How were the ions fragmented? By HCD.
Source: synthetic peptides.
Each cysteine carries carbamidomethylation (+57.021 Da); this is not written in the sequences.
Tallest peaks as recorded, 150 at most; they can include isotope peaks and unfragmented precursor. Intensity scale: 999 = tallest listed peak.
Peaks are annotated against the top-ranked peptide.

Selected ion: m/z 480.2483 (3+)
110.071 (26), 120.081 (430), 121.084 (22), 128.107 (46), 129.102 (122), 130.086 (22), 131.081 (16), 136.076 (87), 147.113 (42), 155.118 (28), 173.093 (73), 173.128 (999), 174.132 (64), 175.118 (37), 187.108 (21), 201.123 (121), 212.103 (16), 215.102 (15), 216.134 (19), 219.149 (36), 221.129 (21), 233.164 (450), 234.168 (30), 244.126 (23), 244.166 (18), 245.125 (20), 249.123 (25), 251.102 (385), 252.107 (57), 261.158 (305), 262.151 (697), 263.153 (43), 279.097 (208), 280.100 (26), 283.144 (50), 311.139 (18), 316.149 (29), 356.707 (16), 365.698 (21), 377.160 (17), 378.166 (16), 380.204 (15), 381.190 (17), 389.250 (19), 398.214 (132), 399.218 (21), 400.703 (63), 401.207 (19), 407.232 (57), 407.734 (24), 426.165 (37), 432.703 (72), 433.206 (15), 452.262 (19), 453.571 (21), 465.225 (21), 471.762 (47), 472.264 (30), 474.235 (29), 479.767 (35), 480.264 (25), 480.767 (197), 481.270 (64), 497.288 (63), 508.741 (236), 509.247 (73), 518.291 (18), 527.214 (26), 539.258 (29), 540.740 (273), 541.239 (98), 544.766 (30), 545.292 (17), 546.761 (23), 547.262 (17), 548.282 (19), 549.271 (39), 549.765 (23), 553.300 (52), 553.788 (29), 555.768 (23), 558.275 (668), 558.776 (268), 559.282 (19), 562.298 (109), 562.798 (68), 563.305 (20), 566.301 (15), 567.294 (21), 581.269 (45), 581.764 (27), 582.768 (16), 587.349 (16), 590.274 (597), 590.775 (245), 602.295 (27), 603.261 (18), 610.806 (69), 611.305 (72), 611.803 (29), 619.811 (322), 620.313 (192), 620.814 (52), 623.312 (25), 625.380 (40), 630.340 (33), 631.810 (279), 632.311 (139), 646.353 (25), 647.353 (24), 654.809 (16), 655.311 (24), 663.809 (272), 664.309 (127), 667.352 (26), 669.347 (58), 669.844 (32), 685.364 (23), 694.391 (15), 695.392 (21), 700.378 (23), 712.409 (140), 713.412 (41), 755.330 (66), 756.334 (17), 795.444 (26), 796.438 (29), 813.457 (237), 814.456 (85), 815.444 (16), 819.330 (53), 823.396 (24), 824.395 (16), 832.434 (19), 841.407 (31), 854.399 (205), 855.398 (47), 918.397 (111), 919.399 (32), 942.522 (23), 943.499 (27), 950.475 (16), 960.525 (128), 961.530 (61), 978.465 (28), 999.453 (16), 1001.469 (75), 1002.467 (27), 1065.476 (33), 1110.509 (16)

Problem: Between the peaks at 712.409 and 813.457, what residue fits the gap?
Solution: The spacing comes out at 101.048. That corresponds to threonine (T), residue mass 101.048.

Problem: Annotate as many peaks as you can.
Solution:
m/z 147.113: y1 +K
m/z 261.158: y2 +N
m/z 131.081: y2^2
m/z 398.214: y3 +H
m/z 625.380: y5 +KV
m/z 712.409: y6 +S
m/z 356.707: y6^2
m/z 813.457: y7 +T
m/z 407.232: y7^2
m/z 960.525: y8 +F
m/z 562.298: y9^2 +Y
m/z 619.811: y10^2 +D
m/z 669.347: y11^2 +V
m/z 201.123: b2 +TV
m/z 316.149: b3 +D
m/z 129.102: y1-H2O
m/z 130.086: y1-NH3
m/z 244.126: y2-NH3
m/z 380.204: y3-H2O
m/z 381.190: y3-NH3
m/z 795.444: y7-H2O
m/z 796.438: y7-NH3
m/z 942.522: y8-H2O
m/z 943.499: y8-NH3
m/z 471.762: y8-H2O^2
m/z 553.788: y9-NH3^2
m/z 610.806: y10-H2O^2
m/z 173.128: a2
m/z 378.166: internal VDY
m/z 426.165: internal DYF
m/z 452.262: internal SKVH
m/z 527.214: internal DYFT
m/z 110.071: imm. H
m/z 120.081: imm. F
m/z 136.076: imm. Y
m/z 121.084: imm. F isotope
m/z 174.132: a2 isotope
m/z 399.218: y3 isotope
m/z 407.734: y7^2 isotope
m/z 472.264: y8-H2O^2 isotope
m/z 562.798: y9^2 isotope
m/z 611.305: y10-H2O^2 isotope
m/z 611.803: y10-H2O^2 2nd isotope
m/z 620.313: y10^2 isotope
m/z 620.814: y10^2 2nd isotope
m/z 669.844: y11^2 isotope
m/z 713.412: y6 isotope
m/z 814.456: y7 isotope
m/z 961.530: y8 isotope

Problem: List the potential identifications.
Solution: TVDYFTSKVHNK
Certainty: almost certain, 99%

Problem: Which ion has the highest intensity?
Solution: m/z 173.128, ion a2, the first 2 residues (TV), charge 1+, minus CO.

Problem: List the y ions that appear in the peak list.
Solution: y1, y2, y3, y5, y6, y7, y8, y9, y10 and y11.

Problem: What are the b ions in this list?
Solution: b2 and b3.

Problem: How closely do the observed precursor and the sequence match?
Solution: Calculated m/z 480.2490 implies an error of -1.5 ppm.